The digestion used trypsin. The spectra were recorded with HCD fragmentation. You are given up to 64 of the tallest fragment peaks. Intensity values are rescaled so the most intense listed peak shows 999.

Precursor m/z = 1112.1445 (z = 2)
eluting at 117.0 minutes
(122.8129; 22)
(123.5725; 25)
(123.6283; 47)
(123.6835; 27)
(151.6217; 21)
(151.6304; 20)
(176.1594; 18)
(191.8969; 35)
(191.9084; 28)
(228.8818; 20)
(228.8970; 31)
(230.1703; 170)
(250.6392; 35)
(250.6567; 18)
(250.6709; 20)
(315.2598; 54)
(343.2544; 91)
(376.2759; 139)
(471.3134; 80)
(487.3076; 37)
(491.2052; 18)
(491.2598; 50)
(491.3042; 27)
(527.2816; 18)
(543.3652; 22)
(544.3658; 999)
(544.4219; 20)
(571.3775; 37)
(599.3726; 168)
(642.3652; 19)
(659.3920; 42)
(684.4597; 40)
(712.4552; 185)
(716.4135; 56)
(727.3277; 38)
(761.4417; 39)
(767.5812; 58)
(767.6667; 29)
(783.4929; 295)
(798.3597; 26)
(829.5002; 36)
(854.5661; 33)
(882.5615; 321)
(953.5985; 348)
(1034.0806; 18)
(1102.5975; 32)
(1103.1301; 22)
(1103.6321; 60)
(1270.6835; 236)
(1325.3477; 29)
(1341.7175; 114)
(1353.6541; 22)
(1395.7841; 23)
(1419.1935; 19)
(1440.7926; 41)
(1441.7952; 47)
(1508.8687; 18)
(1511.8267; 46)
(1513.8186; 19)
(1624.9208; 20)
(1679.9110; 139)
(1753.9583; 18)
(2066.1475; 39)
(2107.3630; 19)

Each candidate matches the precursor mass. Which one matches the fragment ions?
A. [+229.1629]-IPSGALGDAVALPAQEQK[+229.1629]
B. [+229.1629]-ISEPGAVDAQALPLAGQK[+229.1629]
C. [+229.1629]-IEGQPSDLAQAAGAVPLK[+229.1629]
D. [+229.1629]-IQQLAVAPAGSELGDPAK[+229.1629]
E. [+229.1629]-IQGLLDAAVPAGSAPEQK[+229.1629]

D fits best.

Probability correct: 99%
Peak assignments:
- 230.1703: intact tag
- 315.2598: a1
- 343.2544: b1
- 376.2759: y1
- 471.3134: b2
- 544.3658: y3
- 571.3775: a3
- 599.3726: b3
- 642.3652: y4-NH3
- 659.3920: y4
- 684.4597: a4
- 712.4552: b4
- 716.4135: y5
- 783.4929: b5
- 829.5002: y6
- 854.5661: a6
- 882.5615: b6
- 953.5985: b7
- 1102.5975: y9
- 1103.1301: p-H2O²⁺
- 1103.6321: p-NH3²⁺
- 1270.6835: y11
- 1341.7175: y12
- 1440.7926: y13
- 1441.7952: y13 iso1
- 1511.8267: y14
- 1624.9208: y15
- 1679.9110: b15